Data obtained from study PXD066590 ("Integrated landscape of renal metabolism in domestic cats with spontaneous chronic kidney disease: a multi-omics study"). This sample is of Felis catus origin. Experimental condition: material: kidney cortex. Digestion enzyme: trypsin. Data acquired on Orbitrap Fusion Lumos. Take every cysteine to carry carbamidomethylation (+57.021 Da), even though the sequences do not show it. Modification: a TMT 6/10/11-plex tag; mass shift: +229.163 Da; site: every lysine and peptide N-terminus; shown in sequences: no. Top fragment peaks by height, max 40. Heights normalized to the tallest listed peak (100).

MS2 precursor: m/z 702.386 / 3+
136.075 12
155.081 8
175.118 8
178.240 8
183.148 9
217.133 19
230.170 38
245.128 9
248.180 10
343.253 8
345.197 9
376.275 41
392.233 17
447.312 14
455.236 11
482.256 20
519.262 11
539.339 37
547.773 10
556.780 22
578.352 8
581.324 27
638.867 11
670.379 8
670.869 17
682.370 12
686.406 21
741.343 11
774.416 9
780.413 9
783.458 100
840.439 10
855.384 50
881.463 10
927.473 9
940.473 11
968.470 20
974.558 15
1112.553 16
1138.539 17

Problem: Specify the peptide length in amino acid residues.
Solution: 15 residues long.

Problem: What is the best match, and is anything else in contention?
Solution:
1. DHVTTGSQGPLPFYK	near certain

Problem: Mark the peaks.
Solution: 376.275 [y1], 539.339 [y2], 686.406 [y3], 783.458 [y4], 392.233 [y4++], 345.197 [b1], 482.256 [b2], 581.324 [b3], 682.370 [b4], 840.439 [b6], 927.473 [b7], 1112.553 [b9], 556.780 [b9++], 455.236 [b7-H2O++], 519.262 [b8-H2O++], 547.773 [b9-H2O++], 155.081 [internal GP], 217.133 [internal PF-CO], 245.128 [internal PF], 136.075 [Imm-Y], 230.170 [tag ion]
Probably mixed in: CTSYNIPCTSDMAK/3 at m/z 702.67, with 447.312 [y2], 578.352 [y3], 741.343 [b4], 780.413 [y5], 855.384 [b5], 881.463 [y6], 968.470 [b6], 1138.539 [y8]